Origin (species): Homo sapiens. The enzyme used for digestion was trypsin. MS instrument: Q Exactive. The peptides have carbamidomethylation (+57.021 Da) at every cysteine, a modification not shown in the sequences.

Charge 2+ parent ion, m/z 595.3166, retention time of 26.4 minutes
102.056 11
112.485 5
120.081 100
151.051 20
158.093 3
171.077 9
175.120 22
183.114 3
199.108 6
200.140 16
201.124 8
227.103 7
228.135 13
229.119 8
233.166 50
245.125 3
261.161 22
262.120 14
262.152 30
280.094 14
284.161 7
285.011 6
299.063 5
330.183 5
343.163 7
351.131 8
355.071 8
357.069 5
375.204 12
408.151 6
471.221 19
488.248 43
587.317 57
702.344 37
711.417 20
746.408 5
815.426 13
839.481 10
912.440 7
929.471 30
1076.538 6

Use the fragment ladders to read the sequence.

The precursor at m/z 595.3166, charge 2+, has a neutral mass of 1188.619 Da.

Reading the y ions from the C-terminus, with water plus a proton (19.018) as the start:
y1 175.120: +156.102 = R
y2 262.152: +87.032 = S
y4 488.248: +226.096 = possibly E + P
y5 587.317: +99.069 = V
y6 702.344: +115.027 = D
y7 815.426: +113.082 = L/I
y8 929.471: +114.045 = N
y9 1076.538: +147.067 = F
The gap from the last y ion to the whole peptide (MH+) is 113.09, which corresponds to L/I

b ladder as read from the N-terminus, with a proton (1.007) as the base:
b2 261.161: +260.154 = possibly F + L/I
b3 375.204: +114.043 = N

What the steps support is LFNLDV{226.096}SR; they leave the rest open. L = Leu or Ile.

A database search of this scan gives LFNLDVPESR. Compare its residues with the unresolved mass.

226.096: PE, 226.095 by calculation
Peptide mass: 1188.614 Da (calculated).

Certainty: confident, 99%
Peak assignments: 102.056 = imm. E | 120.081 = imm. F | 158.093 = y1-NH3 | 175.120 = y1 | 199.108 = int PE-CO | 200.140 = int NL-CO | 201.124 = int LD-CO | 227.103 = int PE | 228.135 = int NL | 229.119 = int LD | 233.166 = a2 | 245.125 = y2-NH3 | 261.161 = b2 | 262.120 = int FN | 262.152 = y2 | 343.163 = y6-NH3 2+ | 375.204 = b3 | 471.221 = y4-NH3 | 488.248 = y4 | 587.317 = y5 | 702.344 = y6 | 815.426 = y7 | 912.440 = y8-NH3 | 929.471 = y8 | 1076.538 = y9